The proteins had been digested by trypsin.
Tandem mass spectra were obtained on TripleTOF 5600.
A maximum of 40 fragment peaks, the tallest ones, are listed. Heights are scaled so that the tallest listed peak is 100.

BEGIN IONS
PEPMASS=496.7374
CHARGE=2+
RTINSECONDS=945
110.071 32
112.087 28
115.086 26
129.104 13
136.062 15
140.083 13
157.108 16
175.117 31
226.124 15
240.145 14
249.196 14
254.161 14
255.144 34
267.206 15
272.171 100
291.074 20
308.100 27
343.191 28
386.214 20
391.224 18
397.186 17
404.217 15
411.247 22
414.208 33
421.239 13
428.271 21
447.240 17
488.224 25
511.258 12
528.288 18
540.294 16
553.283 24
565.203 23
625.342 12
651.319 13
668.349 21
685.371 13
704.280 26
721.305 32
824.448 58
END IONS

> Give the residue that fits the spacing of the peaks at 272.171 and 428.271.
Observed difference: 156.100. Matching residue: arginine (R). Residue mass: 156.101.

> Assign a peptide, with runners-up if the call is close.
C[+47.9847]RQERPR
Estimated probability: 90%
Alternatives: none close

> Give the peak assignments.
112.087: imm(R-NH3)
157.108: y1-H2O+
175.117: y1+
254.161: y2-H2O+
255.144: y2-NH3+
272.171: y2+
291.074: b2-NH3+
308.100: b2+
343.191: y5++
411.247: y3-NH3+
414.208: int RQE
421.239: y6++
428.271: y3+
488.224: prec-NH3++
511.258: int QERP
540.294: y4-NH3+
565.203: b4+
668.349: y5-NH3+
685.371: y5+
704.280: b5-NH3+
721.305: b5+
824.448: y6-NH3+

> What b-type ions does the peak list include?
b2, b4 and b5.